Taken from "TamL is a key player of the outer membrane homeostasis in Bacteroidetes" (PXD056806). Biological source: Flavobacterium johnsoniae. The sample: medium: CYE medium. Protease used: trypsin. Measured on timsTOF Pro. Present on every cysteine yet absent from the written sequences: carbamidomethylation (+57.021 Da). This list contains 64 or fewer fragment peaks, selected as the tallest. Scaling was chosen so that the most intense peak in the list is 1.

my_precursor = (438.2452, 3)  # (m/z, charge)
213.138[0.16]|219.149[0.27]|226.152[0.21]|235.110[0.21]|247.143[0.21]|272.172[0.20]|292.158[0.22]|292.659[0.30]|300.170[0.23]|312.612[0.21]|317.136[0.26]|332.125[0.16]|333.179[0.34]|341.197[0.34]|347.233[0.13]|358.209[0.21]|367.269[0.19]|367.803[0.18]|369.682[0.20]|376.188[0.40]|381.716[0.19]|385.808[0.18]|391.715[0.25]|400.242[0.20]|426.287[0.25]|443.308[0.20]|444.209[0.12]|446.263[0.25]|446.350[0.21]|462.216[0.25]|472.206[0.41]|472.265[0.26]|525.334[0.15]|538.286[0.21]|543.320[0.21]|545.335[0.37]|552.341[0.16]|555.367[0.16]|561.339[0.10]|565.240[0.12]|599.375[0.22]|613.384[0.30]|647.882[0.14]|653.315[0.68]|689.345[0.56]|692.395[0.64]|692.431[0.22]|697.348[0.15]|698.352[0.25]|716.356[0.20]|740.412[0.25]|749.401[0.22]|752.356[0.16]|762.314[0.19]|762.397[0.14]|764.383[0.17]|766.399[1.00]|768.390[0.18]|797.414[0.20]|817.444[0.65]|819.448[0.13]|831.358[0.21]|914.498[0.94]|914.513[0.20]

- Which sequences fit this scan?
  {"IWVPKNLEDAK": "99%"}

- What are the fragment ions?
  272.172 a2, 300.170 b2, 333.179 y3, 444.209 y4-H2O, 462.216 y4, 689.345 y6, 817.444 y7, 914.498 y8

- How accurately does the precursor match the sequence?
  Taking 438.2468 as the calculated m/z, the error equals -3.7 ppm.

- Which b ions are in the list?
  b2.

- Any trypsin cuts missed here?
  1 skipped, after K5.

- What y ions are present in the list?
  y3, y4, y6, y7 and y8.